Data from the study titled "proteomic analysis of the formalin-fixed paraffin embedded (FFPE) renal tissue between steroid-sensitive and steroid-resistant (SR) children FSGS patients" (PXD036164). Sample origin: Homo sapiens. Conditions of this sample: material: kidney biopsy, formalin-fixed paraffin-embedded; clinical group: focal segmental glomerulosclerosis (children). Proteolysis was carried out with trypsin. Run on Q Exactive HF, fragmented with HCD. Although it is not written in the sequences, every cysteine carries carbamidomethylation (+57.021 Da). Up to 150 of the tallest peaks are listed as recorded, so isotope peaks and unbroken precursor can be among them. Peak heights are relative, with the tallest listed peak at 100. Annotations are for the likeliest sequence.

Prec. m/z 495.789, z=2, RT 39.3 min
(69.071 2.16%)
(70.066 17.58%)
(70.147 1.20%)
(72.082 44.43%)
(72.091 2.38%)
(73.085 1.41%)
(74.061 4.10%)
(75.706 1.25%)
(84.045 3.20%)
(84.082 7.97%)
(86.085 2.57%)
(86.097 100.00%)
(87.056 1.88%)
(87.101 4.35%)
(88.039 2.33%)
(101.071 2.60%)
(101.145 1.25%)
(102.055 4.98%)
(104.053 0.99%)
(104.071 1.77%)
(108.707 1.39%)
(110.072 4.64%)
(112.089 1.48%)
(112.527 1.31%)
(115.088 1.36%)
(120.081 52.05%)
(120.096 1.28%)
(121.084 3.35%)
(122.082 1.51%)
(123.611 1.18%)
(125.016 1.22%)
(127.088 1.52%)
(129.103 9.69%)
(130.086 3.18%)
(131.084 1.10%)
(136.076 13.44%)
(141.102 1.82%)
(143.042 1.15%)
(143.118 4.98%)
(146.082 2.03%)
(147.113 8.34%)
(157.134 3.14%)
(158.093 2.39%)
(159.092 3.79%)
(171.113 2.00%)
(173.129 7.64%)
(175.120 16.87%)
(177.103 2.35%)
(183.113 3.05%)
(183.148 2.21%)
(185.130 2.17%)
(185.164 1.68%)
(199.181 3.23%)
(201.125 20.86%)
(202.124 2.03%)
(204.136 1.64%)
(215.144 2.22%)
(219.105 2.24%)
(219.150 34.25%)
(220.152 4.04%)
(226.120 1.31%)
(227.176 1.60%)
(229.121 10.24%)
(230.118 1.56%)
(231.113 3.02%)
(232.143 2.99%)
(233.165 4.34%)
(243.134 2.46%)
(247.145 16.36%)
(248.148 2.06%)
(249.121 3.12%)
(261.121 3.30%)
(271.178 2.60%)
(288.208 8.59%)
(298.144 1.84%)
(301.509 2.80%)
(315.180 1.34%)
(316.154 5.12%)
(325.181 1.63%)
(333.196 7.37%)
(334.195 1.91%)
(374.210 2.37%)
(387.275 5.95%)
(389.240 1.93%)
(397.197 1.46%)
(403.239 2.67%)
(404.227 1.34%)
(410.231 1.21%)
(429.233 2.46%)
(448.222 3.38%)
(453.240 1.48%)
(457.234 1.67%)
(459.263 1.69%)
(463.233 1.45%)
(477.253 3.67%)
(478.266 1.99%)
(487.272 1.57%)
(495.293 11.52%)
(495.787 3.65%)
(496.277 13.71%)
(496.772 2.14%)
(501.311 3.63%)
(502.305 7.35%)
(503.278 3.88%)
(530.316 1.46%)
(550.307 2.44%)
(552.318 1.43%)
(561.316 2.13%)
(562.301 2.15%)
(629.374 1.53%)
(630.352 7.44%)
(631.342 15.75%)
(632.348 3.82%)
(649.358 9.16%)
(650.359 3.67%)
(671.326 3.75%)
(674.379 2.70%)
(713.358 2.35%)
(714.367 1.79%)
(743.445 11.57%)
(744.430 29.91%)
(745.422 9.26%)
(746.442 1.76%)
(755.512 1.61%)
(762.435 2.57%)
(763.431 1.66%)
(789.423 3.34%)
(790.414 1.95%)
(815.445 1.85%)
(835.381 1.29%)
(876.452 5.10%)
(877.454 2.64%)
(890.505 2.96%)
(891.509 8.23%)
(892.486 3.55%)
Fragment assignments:
y1 +R 175.12
y2 +I 288.21
y3 +V 387.28
y4 +N[Deamidated] 502.31
y5 +E 631.34
y6 +L 744.43
y7 +F 891.51
b2 +VF 247.15
y1-NH3 158.09
y2-NH3 271.18
a2 219.15
parent-NH3(2+) 487.27
parent(2+) 495.79
int. LE 243.13
int. LEN[Deamidated]V 457.23
imm V 72.08
imm E-H2O 84.05
imm L/I 86.10
imm E 102.06
imm R-NH3 112.09
imm F 120.08
imm V+i 73.09
imm L/I+i 87.10
imm F+i 121.08
a2+i 220.15
b2+i 248.15
y5+i 632.35
Candidates:
#1 VFLEN[Deamidated]VIR (confidence 99%)
Elemental formula: C46H75N11O13
Calculated mass: 989.5546 Da
From protein: Histone H4 (H4C1, P62805)
Protein's organism: Homo sapiens
Observed mass: 989.563 Da
Order not shown by the fragments: none